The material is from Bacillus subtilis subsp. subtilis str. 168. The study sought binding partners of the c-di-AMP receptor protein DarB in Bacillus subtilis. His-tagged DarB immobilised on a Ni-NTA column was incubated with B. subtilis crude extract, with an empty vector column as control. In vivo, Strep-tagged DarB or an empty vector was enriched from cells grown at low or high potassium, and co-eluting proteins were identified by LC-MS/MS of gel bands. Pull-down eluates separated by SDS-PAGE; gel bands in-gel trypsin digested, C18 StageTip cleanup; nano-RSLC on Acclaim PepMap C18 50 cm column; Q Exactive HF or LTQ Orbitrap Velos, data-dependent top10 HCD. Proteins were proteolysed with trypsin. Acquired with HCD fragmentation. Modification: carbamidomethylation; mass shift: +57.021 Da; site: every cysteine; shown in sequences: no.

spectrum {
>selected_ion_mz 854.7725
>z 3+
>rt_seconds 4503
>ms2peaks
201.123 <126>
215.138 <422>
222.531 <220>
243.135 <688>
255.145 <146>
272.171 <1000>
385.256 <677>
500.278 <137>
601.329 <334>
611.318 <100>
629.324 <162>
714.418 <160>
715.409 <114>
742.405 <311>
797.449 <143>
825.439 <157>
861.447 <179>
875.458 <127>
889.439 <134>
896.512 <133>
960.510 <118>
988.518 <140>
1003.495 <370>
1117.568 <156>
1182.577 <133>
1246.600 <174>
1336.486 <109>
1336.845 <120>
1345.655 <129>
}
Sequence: no confident match
Measured neutral mass: 2561.296 Da